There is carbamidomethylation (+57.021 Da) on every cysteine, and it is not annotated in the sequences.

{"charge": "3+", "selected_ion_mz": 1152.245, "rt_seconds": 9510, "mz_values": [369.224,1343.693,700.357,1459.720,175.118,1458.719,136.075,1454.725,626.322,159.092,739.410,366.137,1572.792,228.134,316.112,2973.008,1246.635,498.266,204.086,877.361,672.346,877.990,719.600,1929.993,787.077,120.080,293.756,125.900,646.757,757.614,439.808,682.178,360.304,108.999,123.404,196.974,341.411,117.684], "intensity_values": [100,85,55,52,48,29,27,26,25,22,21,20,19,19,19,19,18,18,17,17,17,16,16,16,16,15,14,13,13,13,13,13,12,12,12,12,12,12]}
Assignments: 175.118 [y1 +R], 369.224 [y3 +PP], 498.266 [y4 +E], 626.322 [y5 +Q], 739.410 [y6 +L], 1246.635 [y11], 1343.693 [y12 +P], 672.346 [y12^2], 1458.719 [y13 +D], 316.112 [b3 +EDA], 228.134 [NL internal], 136.075 [immonium Y], 1459.720 [y13 isotope]
Leading candidate: EDAITQQNTIQNEAVNLLDPGSSYLLQEPPR selected as M+1
Probability correct: 90%
Other possibilities: -
Modified residues: none; Elemental formula: C148H237N41O54; Theoretical neutral mass: 3452.7060 Da; Explained intensity: 53%; Protein match: PRKC apoptosis WT1 regulator protein (PAWR, Q96IZ0); Residues: 190-220

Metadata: Species of origin: Homo sapiens. Sample conditions: method: strong cation exchange fractionation; extract: strong cation exchange peptide fraction; fraction: SCX fraction 3. Digestion of the proteins employed trypsin. The experiment used HCD for fragmentation.